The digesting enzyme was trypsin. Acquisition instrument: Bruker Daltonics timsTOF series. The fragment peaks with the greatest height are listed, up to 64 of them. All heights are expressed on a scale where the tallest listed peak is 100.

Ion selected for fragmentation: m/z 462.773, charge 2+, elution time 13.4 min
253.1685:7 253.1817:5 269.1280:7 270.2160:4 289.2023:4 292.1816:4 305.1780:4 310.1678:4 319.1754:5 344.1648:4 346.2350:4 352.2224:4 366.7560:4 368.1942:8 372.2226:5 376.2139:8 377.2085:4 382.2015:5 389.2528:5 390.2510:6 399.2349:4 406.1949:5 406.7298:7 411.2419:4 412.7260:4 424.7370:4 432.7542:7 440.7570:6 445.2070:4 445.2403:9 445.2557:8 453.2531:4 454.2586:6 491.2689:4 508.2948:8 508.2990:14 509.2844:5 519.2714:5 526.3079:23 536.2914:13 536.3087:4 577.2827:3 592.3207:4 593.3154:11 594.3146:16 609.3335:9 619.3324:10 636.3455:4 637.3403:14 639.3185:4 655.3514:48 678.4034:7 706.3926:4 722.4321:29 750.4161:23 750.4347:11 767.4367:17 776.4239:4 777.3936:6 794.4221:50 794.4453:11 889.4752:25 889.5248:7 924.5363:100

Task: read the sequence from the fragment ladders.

The precursor's neutral mass is 923.531 Da, given m/z 462.773 and charge 2+.

y-ion ladder, read starting at the C-terminus, from H2O plus a proton (19.018):
y(n) 389.2528: +370.2350 = a stretch that the mass alone does not identify
y(n) 526.3079: +137.0551 = H
y(n) 655.3514: +129.0435 = E
MH+ - last y ion: 269.19 = a gap, perhaps L/I + R

b fragments, read from the N-terminus, starting with one proton (1.007):
b(n) 399.2349: +398.2276 = a stretch that the mass alone does not identify
b(n) 536.2914: +137.0565 = H
b(n) 637.3403: +101.0489 = T
b(n) 750.4347: +113.0944 = L/I
Step from the last b ion to MH+ less water: 156.09 = R

Putting the steps together: {269.19}EHTLR. This is not a full sequence. L is written for L/I.

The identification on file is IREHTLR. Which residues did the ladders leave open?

Gap 269.19 -> IR (269.185)
Whole peptide: calculated 923.530 Da, measured 923.531.

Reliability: 99%
Fragment annotation: parent (924.5363), y6-NH3 (794.4221), y5 (655.3514), a6 (722.4321), y4 (526.3079), b5 (637.3403), y4-H2O (508.2990), b4 (536.2914), b6 (750.4347), b5-H2O (619.3324), b2-NH3 (253.1685), parent-NH3²⁺ (454.2586), y3 (389.2528), y3-NH3 (372.2226), y4-NH3 (509.2844), b5²⁺ (319.1754), b4-NH3 (519.2714), b3-NH3 (382.2015), b3 (399.2349), b5-H2O²⁺ (310.1678)